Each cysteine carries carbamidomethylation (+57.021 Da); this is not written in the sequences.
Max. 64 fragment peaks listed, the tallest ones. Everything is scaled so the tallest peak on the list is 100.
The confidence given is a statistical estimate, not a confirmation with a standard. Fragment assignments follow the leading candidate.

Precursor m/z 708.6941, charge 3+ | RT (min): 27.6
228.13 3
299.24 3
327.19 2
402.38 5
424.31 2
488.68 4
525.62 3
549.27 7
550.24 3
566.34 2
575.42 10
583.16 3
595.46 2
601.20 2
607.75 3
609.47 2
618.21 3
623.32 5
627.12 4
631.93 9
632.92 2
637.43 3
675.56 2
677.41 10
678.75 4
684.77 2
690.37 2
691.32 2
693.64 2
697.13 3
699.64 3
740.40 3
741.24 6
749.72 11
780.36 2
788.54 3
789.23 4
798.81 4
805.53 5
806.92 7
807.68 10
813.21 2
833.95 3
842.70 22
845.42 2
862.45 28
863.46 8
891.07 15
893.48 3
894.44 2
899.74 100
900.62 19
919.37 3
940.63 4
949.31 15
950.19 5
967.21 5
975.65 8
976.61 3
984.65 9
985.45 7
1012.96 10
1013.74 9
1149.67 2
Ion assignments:
899.74	y15++
862.45	y7
842.70	y14++
949.31	y16++
749.72	y12++
677.41	y5
575.42	b11++
1012.96	y18++
984.65	y17++
631.93	b12++
975.65	y8 or b18++
863.46	y7 isotope
806.92	y13++
549.27	y4
805.53	y6
402.38	y3
550.24	y4 isotope
893.48	b9
228.13	b3
327.19	b4
894.44	b9 isotope
1149.67	b11
Match: VGAVNADEHQQLGQQFNLR, high, 99%
Protein: Thioredoxin, putative (Tb04.1H19.870, Q584E2) | Location: 82-100 | Measured neutral mass: 2123.060 Da | Order taken from the database: E8-H9, N17-R19

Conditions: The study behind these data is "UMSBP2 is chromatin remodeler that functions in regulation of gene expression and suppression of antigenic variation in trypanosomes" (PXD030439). Sample: Trypanosoma brucei. Conditions of this sample: material: cell lysate; treatment: affinity pull-down with TbUMSBP2 bait; extract: high-salt eluate, SDS-PAGE gel band, tryptic digest. Digest: trypsin. Note that the data were acquired on LTQ Orbitrap with CID fragmentation. Fragments were measured at unit resolution, so match them within 0.5 m/z.